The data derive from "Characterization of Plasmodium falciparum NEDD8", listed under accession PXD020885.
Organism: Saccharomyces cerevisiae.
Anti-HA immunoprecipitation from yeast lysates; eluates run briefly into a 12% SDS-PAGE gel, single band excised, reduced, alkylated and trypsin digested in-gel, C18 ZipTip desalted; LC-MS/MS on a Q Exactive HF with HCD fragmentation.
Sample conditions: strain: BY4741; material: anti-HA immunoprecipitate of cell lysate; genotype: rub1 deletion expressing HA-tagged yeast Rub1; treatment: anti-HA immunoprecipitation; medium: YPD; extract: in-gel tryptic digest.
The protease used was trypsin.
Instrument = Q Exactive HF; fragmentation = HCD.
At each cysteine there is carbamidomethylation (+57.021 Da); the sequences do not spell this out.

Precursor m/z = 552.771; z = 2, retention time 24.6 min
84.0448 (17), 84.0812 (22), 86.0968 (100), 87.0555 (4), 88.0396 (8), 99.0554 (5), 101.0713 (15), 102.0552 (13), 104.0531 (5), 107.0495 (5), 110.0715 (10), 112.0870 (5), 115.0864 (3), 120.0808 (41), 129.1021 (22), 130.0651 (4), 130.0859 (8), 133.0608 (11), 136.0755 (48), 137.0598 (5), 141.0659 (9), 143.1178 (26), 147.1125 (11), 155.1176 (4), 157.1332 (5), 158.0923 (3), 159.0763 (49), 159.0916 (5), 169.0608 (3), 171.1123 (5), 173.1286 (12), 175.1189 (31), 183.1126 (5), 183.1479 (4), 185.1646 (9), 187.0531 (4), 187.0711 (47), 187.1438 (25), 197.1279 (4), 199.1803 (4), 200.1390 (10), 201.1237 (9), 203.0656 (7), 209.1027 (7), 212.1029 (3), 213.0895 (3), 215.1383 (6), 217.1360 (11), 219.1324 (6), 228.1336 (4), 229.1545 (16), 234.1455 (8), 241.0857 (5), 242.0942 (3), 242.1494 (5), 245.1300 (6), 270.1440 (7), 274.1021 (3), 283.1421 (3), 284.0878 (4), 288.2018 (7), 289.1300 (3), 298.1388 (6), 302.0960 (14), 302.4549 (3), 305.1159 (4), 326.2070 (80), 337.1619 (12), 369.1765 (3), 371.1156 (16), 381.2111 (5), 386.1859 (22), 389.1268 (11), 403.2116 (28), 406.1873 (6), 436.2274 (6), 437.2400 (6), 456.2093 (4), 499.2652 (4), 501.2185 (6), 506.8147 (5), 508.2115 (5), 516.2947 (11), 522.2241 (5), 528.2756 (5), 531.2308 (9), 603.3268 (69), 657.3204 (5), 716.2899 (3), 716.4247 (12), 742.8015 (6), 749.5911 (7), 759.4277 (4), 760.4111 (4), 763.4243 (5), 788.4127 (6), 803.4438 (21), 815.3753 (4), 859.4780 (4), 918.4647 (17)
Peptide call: DADSISLPMR
Est. probability: 99%
Calculated monoisotopic mass: 1103.5281 Da; Intensity explained: 42%; Bond coverage: 7 of 9; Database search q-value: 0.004; Protein match: Single-stranded nucleic acid-binding protein (SBP1, P10080); Location: 209-218; Neutral mass: 1103.527 Da; Termini: one end was not made by the enzyme; Order not shown by the fragments: D1-A2, P8-M9
Ion assignments: {"86.0968": "L/I immonium", "88.0396": "a1", "104.0531": "M immonium", "112.0870": "R-NH3 immonium", "158.0923": "y1-NH3", "159.0763": "a2", "169.0608": "b2-H2O", "173.1286": "internal SI-CO", "175.1189": "y1", "183.1126": "internal SI-H2O", "187.0711": "b2", "201.1237": "internal SI", "203.0656": "internal DS", "274.1021": "a3", "284.0878": "b3-H2O", "289.1300": "y2-NH3", "302.0960": "b3", "371.1156": "b4-H2O", "386.1859": "y3-NH3", "389.1268": "b4", "403.2116": "y3", "499.2652": "y4-NH3", "516.2947": "y4", "603.3268": "y5", "803.4438": "y7", "918.4647": "y8"}